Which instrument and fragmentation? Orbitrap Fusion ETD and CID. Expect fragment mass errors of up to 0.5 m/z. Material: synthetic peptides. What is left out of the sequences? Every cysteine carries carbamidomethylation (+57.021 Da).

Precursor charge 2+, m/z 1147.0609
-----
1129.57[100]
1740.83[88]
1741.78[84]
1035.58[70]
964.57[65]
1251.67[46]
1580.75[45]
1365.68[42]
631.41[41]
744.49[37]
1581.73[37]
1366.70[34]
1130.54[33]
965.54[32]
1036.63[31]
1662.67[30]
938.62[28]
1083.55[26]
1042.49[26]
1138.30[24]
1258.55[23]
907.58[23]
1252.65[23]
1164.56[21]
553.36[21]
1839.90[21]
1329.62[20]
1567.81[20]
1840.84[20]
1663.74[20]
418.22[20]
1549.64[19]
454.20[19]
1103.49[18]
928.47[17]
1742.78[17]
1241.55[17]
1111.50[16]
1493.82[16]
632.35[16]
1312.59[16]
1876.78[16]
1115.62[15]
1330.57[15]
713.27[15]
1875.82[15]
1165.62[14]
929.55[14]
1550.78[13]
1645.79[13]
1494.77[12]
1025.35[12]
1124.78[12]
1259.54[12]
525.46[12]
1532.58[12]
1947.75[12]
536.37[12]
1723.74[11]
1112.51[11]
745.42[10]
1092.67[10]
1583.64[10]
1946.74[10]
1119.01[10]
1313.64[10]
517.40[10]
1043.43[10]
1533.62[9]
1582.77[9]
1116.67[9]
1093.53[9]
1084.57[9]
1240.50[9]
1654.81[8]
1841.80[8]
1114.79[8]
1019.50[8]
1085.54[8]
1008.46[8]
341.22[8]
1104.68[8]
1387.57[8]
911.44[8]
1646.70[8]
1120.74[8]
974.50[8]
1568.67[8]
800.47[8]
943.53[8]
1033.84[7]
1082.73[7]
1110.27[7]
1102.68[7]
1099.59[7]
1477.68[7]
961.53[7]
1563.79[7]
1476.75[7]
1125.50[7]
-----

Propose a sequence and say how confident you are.
PENLVCSQNSEAGYINVASLK
Assignment confidence: very strong
Lower-ranked matches: none

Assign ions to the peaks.
mz,ion
341.22,b3
418.22,y4
454.20,b4
517.40,y5
536.37,b5-NH3
553.36,b5
631.41,y6
632.35,y6 13C
713.27,b6
744.49,y7
745.42,y7 13C
800.47,b7
907.58,y8
911.44,b8-NH3
928.47,b8
964.57,y9
965.54,y9 13C
1025.35,b9-NH3
1035.58,y10
1036.63,y10 13C
1042.49,b9
1043.43,b9 13C
1111.50,b10-H2O
1129.57,b10
1130.54,b10 13C
1138.30,p-H2O++
1164.56,y11
1165.62,y11 13C
1240.50,b11-H2O
1241.55,b11-NH3
1251.67,y12
1252.65,y12 13C
1258.55,b11
1259.54,b11 13C
1312.59,b12-NH3
1313.64,b12-NH3 13C
1329.62,b12
1330.57,b12 13C
1365.68,y13
1366.70,y13 13C
1476.75,y14-NH3
1477.68,y14-NH3 13C
1493.82,y14
1494.77,y14 13C
1532.58,b14-NH3
1533.62,b14-NH3 13C
1549.64,b14
1550.78,b14 13C
1563.79,y15-NH3
1580.75,y15
1581.73,y15 13C
1645.79,b15-NH3
1646.70,b15-NH3 13C
1662.67,b15
1663.74,b15 13C
1740.83,y16
1741.78,y16 13C
1839.90,y17
1840.84,y17 13C
1875.82,b17
1876.78,b17 13C

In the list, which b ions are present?
b3, b4, b5, b6, b7, b8, b9, b10, b11, b12, b14, b15 and b17.

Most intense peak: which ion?
The signal at m/z 1129.57 is annotated b10: the first 10 residues (PENLVCSQNS), charge 1+.

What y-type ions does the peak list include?
y4, y5, y6, y7, y8, y9, y10, y11, y12, y13, y14, y15, y16 and y17.

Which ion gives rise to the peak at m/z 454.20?
m/z 454.20 represents b4, namely the first 4 residues (PENL), charge 1+.